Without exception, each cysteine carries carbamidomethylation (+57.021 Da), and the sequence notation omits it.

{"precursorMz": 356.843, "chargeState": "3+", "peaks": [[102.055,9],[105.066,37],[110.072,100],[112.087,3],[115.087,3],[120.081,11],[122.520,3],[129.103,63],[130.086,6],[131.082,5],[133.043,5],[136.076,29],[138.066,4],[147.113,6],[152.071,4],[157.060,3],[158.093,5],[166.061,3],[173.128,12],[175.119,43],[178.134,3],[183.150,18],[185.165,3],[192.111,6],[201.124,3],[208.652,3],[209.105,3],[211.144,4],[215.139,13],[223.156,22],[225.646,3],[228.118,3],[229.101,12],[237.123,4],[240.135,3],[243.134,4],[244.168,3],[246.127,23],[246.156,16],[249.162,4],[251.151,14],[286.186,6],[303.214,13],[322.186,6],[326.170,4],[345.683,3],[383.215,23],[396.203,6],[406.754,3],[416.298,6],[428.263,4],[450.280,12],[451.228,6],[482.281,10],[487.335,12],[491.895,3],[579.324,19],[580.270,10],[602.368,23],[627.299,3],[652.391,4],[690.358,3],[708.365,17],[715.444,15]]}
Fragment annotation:
147.113 → y1 +K
303.214 → y2 +R
450.280 → y3 +F
225.646 → y3 2+
579.324 → y4 +E
708.365 → y5 +E
129.103 → y1-H2O
130.086 → y1-NH3
286.186 → y2-NH3
690.358 → y5-H2O
345.683 → y5-H2O 2+
102.055 → imm(E)
112.087 → imm(R-NH3)
120.081 → imm(F)
133.043 → imm(C(cam))
Call: SCLEEFRK [highly likely, 90%]
PTMs: only the fixed ones | Chemical formula: C45H73N13O15S | Calculated mass: 1067.5070 Da | Share of listed intensity explained: 25% | Cleavages seen: 5 of 7 | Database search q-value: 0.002 | Neutral mass: 1067.507 Da | Order not shown by the fragments: S1-L3

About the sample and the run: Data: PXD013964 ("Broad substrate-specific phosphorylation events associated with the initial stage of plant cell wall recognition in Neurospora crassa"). Origin (species): Neurospora crassa. Proteins were subjected to digestion with trypsin. Instrument for these spectra: Q Exactive.